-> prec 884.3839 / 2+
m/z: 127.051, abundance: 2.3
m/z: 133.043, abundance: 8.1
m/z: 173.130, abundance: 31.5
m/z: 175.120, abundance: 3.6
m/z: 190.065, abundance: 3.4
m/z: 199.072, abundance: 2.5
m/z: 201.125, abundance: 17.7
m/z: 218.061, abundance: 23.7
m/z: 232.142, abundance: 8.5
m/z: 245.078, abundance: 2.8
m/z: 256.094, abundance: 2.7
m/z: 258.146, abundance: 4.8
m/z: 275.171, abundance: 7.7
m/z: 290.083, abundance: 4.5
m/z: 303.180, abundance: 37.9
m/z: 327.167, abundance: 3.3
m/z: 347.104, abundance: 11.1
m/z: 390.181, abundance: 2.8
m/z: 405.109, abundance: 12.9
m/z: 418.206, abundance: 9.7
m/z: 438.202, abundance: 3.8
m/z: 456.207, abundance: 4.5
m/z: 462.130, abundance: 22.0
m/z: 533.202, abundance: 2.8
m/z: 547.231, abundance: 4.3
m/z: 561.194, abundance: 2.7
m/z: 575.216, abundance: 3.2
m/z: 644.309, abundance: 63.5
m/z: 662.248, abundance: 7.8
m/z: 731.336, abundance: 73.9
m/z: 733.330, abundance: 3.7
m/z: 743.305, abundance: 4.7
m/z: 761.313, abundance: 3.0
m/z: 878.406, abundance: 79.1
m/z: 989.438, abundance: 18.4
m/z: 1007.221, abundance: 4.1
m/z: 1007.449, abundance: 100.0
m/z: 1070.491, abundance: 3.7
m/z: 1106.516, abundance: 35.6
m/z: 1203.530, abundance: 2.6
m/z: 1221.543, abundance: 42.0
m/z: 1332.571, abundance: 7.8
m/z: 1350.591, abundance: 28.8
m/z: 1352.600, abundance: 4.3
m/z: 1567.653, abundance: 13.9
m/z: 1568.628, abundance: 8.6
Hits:
#1 SLGC(cam)EDVEFSPEDAGR, near certain, 99%
Mods: carbamidomethylation on C4; Chemical formula: C72H110N20O30S; Calculated mass: 1766.7417 Da; Precursor mass error: +6.5 ppm; Share of listed intensity explained: 91%; Cleavages seen: 13 of 15; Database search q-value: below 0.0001; Precursor neutral mass: 1766.753 Da
Peak annotations:
m/z: 127.051, abundance: 2.3, id: ?
m/z: 133.043, abundance: 8.1, id: imm(C(cam))
m/z: 173.130, abundance: 31.5, id: a2
m/z: 175.120, abundance: 3.6, id: y1
m/z: 190.065, abundance: 3.4, id: internal-GC(cam)-CO
m/z: 199.072, abundance: 2.5, id: ?
m/z: 201.125, abundance: 17.7, id: b2
m/z: 218.061, abundance: 23.7, id: internal-GC(cam)
m/z: 232.142, abundance: 8.5, id: y2
m/z: 245.078, abundance: 2.8, id: internal-ED
m/z: 256.094, abundance: 2.7, id: ?
m/z: 258.146, abundance: 4.8, id: b3
m/z: 275.171, abundance: 7.7, id: ?
m/z: 290.083, abundance: 4.5, id: internal-C(cam)E
m/z: 303.180, abundance: 37.9, id: y3
m/z: 327.167, abundance: 3.3, id: ?
m/z: 347.104, abundance: 11.1, id: internal-GC(cam)E
m/z: 390.181, abundance: 2.8, id: ?
m/z: 405.109, abundance: 12.9, id: internal-C(cam)ED
m/z: 418.206, abundance: 9.7, id: y4
m/z: 438.202, abundance: 3.8, id: ?
m/z: 456.207, abundance: 4.5, id: ?
m/z: 462.130, abundance: 22.0, id: internal-GC(cam)ED
m/z: 533.202, abundance: 2.8, id: ?
m/z: 547.231, abundance: 4.3, id: ?
m/z: 561.194, abundance: 2.7, id: ?
m/z: 575.216, abundance: 3.2, id: ?
m/z: 644.309, abundance: 63.5, id: y6
m/z: 662.248, abundance: 7.8, id: b6
m/z: 731.336, abundance: 73.9, id: y7
m/z: 733.330, abundance: 3.7, id: ?
m/z: 743.305, abundance: 4.7, id: b7-H2O
m/z: 761.313, abundance: 3.0, id: b7
m/z: 878.406, abundance: 79.1, id: y8
m/z: 989.438, abundance: 18.4, id: y9-H2O
m/z: 1007.221, abundance: 4.1, id: ?
m/z: 1007.449, abundance: 100.0, id: y9
m/z: 1070.491, abundance: 3.7, id: ?
m/z: 1106.516, abundance: 35.6, id: y10
m/z: 1203.530, abundance: 2.6, id: y11-H2O
m/z: 1221.543, abundance: 42.0, id: y11
m/z: 1332.571, abundance: 7.8, id: y12-H2O
m/z: 1350.591, abundance: 28.8, id: y12
m/z: 1352.600, abundance: 4.3, id: ?
m/z: 1567.653, abundance: 13.9, id: y14
m/z: 1568.628, abundance: 8.6, id: ?

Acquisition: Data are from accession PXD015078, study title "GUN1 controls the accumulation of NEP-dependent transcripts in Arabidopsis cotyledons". The specimen is from Arabidopsis thaliana. The sample: strain: Col-0; genotype: wild type; material: seedlings (cotyledons); treatment: lincomycin; time: 6 days after sowing; extract: soluble protein fraction. Proteins were subjected to digestion with trypsin. Note that the instrument was Q Exactive.